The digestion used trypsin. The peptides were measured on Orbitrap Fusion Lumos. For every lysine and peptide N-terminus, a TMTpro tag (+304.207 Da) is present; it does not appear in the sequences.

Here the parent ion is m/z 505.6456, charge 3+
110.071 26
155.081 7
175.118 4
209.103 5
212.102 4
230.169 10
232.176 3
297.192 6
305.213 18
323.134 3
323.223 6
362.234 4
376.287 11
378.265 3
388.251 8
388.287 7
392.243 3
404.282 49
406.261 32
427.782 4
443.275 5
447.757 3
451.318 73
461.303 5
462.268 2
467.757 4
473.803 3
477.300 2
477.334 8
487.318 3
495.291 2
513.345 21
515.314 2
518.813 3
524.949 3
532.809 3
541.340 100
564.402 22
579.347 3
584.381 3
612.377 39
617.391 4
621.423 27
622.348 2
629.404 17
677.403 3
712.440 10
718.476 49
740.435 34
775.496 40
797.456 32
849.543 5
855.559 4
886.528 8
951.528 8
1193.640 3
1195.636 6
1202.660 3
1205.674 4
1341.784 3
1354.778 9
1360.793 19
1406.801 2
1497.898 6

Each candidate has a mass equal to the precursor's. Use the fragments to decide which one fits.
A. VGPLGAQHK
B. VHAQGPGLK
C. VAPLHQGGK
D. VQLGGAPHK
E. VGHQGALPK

B (VHAQGPGLK). Matched b and y ions by option: 4 for A, 14 for B, 3 for C, 3 for D and 4 for E.

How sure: 90%
Interpreted peaks:
541.340,b_2
451.318,y_1
404.282,b_1
718.476,y_4
775.496,y_5
612.377,b_3
740.435,b_4
797.456,b_5
621.423,y_3
110.071,H immonium
564.402,y_2
513.345,a_2
305.213,cleaved tag
376.287,a_1
712.440,a_4
388.251,y_5++
951.528,b_7
886.528,y_6-NH3
155.081,internal GP
209.103,internal HA
467.757,b_7-NH3++
212.102,internal GPG
532.809,b_8++
447.757,b_6++
584.381,a_3